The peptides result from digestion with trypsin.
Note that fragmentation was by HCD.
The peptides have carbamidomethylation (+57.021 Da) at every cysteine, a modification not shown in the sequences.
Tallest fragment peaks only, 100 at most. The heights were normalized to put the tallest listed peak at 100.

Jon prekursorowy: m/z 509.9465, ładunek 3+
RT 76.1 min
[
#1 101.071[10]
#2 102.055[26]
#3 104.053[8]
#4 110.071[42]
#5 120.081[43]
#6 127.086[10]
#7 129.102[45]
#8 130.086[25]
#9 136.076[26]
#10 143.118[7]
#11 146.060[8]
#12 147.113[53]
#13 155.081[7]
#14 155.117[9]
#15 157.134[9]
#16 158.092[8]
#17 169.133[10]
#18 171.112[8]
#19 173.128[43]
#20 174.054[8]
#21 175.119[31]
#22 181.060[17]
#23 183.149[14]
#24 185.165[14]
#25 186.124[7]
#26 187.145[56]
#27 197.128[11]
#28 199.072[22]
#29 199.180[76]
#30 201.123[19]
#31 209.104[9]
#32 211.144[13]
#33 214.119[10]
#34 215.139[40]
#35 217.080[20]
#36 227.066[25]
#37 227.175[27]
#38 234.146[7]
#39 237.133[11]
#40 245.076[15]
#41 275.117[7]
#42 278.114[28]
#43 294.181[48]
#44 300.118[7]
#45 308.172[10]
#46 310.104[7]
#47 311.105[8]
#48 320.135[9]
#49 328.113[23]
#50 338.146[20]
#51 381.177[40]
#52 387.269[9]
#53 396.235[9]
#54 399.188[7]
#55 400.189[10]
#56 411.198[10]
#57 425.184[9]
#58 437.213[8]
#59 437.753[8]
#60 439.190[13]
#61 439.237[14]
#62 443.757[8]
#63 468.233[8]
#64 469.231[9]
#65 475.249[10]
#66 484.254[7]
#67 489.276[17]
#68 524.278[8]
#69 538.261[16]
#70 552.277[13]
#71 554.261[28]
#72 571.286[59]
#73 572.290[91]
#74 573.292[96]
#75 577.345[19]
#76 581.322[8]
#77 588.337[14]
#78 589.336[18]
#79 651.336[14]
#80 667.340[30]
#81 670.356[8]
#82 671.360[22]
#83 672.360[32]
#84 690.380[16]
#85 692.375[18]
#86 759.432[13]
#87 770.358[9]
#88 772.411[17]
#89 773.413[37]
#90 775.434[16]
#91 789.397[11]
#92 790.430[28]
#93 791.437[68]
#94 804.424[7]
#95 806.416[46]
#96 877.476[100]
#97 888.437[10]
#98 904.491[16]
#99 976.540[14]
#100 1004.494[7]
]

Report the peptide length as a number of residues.
Length: 13 residues.

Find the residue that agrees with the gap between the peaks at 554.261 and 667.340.
Subtraction gives 113.079, which matches the residue mass of leucine or isoleucine (L/I) (113.084).

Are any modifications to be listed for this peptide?
No reportable modification.

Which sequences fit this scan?
  ITEAHVPIIDTYR: secure, 99%

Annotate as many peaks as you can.
877.476,y7
187.145,a2
110.071,H immonium
215.139,b2
175.119,y1
667.340,y5
554.261,y4
102.055,E immonium
136.076,Y immonium
338.146,int EAH
651.336,b6
439.237,y3
976.540,y8
552.277,b5
439.190,int TEAH
197.128,b2-H2O
308.172,int AHV
320.135,int EAH-H2O
158.092,y1-NH3
437.213,int EAHV
524.278,a5

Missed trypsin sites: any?
Zero.